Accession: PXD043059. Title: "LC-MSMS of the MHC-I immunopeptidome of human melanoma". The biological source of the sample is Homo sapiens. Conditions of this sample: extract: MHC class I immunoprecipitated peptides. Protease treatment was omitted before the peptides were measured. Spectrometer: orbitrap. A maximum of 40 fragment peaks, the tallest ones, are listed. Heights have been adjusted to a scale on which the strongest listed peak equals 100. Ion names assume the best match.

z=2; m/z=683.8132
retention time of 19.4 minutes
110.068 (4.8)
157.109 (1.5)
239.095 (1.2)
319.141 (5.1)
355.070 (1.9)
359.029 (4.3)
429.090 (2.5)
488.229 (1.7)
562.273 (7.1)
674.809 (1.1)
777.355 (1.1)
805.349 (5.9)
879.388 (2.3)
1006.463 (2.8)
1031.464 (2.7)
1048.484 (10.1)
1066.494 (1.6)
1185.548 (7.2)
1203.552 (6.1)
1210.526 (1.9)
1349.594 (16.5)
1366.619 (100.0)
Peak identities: 319.141 -> y2 | 562.273 -> y4 | 879.388 -> y7 | 1210.526 -> y10 | 488.229 -> b4 | 805.349 -> b7 | 1048.484 -> b9 | 1185.548 -> b10 | 1031.464 -> b9-NH3 | 777.355 -> a7 | 674.809 -> prec-H2O++ | 1366.619 -> prec
Best hit: RAMESTESRHY
Est. probability: 0.99
Modifications: none
Elemental formula: C55H87N19O20S
Monoisotopic mass: 1365.6095 Da
Explained intensity: 77%
Cleavages seen: 5 of 10
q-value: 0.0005
Protein's organism: Homo sapiens
Precursor neutral mass: 1365.612 Da